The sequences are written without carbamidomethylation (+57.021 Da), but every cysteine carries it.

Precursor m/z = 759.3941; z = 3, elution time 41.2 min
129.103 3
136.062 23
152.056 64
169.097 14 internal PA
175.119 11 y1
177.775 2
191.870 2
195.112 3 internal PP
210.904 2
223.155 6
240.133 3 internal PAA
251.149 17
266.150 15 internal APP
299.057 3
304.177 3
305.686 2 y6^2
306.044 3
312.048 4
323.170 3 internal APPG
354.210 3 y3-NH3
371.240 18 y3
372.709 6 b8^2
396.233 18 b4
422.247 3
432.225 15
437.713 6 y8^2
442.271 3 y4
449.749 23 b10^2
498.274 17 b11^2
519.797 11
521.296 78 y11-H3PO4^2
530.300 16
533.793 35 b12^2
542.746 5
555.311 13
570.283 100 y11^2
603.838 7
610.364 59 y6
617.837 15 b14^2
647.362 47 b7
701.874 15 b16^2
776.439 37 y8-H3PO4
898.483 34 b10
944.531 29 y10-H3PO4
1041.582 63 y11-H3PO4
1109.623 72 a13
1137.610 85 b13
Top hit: RPAAPPGPPGPAAPPAPS(+79.97)PAAPVR, secure
Mods: phosphorylation on S18
Molecular formula: C100H159N30O29P
Calculated monoisotopic mass: 2275.1627 Da
Error: -1.0 ppm
Share of listed intensity explained: 80%
Bonds covered: 13 of 23
Protein match: Zinc finger protein ZFPM1 (ZFPM1, Q8IX07)
Protein positions: 716-739
Organism: Homo sapiens
Observed mass: 2275.160 Da
Residues the ladder does not order: R1-A4, P5-G7, P9-G10, P15-A16, P17-S18, P19-A20, P22-V23

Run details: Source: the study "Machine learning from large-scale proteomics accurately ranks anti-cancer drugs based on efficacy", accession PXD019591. The sample is from Homo sapiens. Protein cleavage by trypsin. Instrument = Q Exactive Plus.